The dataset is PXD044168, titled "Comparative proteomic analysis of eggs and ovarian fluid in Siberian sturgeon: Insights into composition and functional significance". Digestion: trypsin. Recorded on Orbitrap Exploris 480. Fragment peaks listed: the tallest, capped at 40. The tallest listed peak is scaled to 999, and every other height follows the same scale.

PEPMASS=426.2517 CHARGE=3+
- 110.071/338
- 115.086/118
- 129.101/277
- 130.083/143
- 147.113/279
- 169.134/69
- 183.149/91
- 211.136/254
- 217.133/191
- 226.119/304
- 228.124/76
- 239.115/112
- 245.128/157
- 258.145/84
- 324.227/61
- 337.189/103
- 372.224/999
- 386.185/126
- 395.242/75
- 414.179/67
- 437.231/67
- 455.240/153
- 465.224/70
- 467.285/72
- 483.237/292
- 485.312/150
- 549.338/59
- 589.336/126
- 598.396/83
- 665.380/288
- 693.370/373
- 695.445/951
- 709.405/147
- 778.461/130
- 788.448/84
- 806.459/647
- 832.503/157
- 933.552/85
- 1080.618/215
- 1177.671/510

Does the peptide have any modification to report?
Modifications to report: none.

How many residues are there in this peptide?
Its length is 11 residues.

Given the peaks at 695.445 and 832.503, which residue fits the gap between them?
Peak-to-peak difference 137.058; matches histidine (H), residue mass 137.059.

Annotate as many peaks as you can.
- y1 +K, 147.113
- y3 +PQ, 372.224
- y4 +I, 485.312
- y5 +L, 598.396
- y6 +P, 695.445
- y7 +H, 832.503
- y8 +T, 933.552
- y8++, 467.285
- y9 +F, 1080.618
- y10 +P, 1177.671
- y10++, 589.336
- y1-H2O, 129.101
- y2-NH3, 258.145
- a2, 169.134
- int PF-CO, 217.133
- int PQ, 226.119
- int TH, 239.115
- int PF, 245.128
- int PLI, 324.227
- int FTH, 386.185
- int PFTH, 483.237
- int PLIPQ, 549.338
- int PFTHPL, 693.370
- H immonium, 110.071

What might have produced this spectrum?
#1 VPFTHPLIPQK [0.99]